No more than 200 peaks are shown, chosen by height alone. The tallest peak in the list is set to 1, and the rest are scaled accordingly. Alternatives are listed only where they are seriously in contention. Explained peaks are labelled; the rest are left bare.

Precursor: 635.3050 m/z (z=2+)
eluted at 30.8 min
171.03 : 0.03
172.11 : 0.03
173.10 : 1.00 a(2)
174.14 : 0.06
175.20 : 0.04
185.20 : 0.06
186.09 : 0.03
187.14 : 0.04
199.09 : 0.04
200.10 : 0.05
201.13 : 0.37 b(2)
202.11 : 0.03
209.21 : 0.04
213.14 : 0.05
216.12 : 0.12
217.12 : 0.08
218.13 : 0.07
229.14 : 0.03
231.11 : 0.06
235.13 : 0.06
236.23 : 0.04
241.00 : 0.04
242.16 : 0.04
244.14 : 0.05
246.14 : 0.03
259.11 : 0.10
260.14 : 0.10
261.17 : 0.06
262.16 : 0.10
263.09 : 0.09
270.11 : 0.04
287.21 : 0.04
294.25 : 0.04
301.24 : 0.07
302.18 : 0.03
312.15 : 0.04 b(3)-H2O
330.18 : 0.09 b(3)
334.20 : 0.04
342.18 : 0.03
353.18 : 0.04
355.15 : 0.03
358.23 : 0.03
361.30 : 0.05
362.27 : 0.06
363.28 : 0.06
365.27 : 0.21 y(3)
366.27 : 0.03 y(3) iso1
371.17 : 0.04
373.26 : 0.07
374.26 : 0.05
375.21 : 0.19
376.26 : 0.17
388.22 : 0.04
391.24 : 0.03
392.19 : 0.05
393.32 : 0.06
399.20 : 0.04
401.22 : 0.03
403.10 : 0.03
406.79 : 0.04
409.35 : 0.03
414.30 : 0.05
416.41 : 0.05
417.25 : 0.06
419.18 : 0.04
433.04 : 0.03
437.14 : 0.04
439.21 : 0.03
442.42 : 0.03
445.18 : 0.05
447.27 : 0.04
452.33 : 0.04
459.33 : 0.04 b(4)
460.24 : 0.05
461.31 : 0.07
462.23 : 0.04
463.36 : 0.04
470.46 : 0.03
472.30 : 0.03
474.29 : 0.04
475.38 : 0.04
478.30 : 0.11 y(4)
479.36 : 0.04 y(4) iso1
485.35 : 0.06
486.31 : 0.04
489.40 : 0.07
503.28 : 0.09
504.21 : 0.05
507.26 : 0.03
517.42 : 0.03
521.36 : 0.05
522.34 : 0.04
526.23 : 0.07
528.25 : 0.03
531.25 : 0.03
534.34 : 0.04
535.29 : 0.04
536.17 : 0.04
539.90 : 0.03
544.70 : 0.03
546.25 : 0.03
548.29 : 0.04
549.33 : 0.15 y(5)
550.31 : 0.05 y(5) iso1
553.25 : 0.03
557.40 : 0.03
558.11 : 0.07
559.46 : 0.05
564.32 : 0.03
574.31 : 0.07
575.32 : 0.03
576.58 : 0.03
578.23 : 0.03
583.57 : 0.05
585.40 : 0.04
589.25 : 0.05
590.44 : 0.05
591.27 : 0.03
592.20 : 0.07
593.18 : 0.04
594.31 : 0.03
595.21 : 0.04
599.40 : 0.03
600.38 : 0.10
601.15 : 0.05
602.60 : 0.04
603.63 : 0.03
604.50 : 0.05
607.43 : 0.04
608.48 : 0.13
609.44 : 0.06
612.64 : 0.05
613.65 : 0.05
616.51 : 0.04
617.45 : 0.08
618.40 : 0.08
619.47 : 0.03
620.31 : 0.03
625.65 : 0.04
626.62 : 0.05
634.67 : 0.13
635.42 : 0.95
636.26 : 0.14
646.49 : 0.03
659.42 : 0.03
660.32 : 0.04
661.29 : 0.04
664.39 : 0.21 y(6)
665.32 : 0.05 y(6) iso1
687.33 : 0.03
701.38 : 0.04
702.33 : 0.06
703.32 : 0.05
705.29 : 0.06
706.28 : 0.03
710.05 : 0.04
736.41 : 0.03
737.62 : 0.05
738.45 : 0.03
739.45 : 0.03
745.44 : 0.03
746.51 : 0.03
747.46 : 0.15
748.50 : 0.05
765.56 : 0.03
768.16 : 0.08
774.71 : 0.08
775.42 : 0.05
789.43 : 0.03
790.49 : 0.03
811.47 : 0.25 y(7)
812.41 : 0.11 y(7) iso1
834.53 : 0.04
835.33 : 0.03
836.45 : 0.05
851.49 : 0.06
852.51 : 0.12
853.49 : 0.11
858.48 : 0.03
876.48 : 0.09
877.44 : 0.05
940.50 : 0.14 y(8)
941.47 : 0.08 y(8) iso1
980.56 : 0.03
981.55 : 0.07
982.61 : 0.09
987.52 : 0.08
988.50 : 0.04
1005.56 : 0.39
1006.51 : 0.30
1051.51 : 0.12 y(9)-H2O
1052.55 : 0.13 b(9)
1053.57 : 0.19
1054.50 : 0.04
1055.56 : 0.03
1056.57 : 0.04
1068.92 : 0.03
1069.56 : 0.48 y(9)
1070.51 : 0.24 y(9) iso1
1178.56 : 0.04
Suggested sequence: TVEEFDAIM(+15.99)AK
Estimated confidence: high, 99%
Modifications: oxidation on M9
Chemical formula: C55H88N12O20S
Intensity explained: 27%
Cleavages seen: 8 of 10
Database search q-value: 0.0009

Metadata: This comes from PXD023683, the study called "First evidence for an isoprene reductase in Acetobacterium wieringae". Pooled cell aggregates bead-beaten, 30 kDa filter washed, FASP with DTT/iodoacetamide and trypsin; nanoLC C18 30 min gradient, Orbitrap Fusion Lumos positive ESI data-dependent acquisition, label-free. The digesting enzyme was trypsin. Fragmentation by HCD; spectra measured on Orbitrap Fusion Lumos. Fragments were measured at unit resolution, so match them within 0.5 m/z.